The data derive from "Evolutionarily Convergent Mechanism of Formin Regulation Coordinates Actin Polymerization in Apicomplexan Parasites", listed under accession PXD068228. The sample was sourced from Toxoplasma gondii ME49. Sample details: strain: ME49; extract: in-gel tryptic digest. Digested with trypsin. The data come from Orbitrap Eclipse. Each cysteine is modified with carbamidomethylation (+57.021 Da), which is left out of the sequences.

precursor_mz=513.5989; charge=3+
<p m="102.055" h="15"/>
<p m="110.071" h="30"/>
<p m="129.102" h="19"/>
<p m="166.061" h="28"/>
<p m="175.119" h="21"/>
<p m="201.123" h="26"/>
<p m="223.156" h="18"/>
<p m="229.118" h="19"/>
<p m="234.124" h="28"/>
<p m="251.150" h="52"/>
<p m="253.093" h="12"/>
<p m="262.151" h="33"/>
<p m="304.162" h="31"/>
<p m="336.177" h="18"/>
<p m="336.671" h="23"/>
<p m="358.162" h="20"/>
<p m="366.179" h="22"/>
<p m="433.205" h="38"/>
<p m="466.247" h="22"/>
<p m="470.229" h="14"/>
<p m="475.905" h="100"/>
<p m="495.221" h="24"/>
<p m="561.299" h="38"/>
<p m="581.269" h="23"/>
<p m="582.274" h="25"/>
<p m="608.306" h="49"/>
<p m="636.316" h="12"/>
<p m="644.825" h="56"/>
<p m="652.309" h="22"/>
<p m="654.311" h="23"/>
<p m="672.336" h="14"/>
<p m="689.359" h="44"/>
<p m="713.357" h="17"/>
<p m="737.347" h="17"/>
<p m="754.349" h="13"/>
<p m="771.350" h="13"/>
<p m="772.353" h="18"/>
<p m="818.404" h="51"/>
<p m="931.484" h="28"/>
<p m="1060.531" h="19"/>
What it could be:
1. LHDLEIEQKEER (confidence 0.99)
Theoretical neutral mass: 1537.7736 Da
Explained intensity: 75%
Bonds covered: 11 of 11
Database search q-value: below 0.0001
Residues whose order the peaks leave open: none
Marked peaks:
<p m="102.055" h="15"/> [imm(E)]
<p m="110.071" h="30"/> [imm(H)]
<p m="129.102" h="19"/> [unassigned]
<p m="166.061" h="28"/> [unassigned]
<p m="175.119" h="21"/> [y1]
<p m="201.123" h="26"/> [DL-CO internal]
<p m="223.156" h="18"/> [a2]
<p m="229.118" h="19"/> [DL internal]
<p m="234.124" h="28"/> [unassigned]
<p m="251.150" h="52"/> [b2]
<p m="253.093" h="12"/> [HD internal]
<p m="262.151" h="33"/> [unassigned]
<p m="304.162" h="31"/> [y2]
<p m="336.177" h="18"/> [y5-H2O^2+]
<p m="336.671" h="23"/> [y5-NH3^2+]
<p m="358.162" h="20"/> [DLE internal]
<p m="366.179" h="22"/> [b3]
<p m="433.205" h="38"/> [y3]
<p m="466.247" h="22"/> [y7^2+]
<p m="470.229" h="14"/> [unassigned]
<p m="475.905" h="100"/> [y11^3+]
<p m="495.221" h="24"/> [HDLE internal]
<p m="561.299" h="38"/> [y4]
<p m="581.269" h="23"/> [unassigned]
<p m="582.274" h="25"/> [unassigned]
<p m="608.306" h="49"/> [b5]
<p m="636.316" h="12"/> [y10-NH3^2+]
<p m="644.825" h="56"/> [y10^2+]
<p m="652.309" h="22"/> [unassigned]
<p m="654.311" h="23"/> [unassigned]
<p m="672.336" h="14"/> [y5-NH3]
<p m="689.359" h="44"/> [y5]
<p m="713.357" h="17"/> [y11^2+]
<p m="737.347" h="17"/> [unassigned]
<p m="754.349" h="13"/> [unassigned]
<p m="771.350" h="13"/> [unassigned]
<p m="772.353" h="18"/> [unassigned]
<p m="818.404" h="51"/> [y6]
<p m="931.484" h="28"/> [y7]
<p m="1060.531" h="19"/> [y8]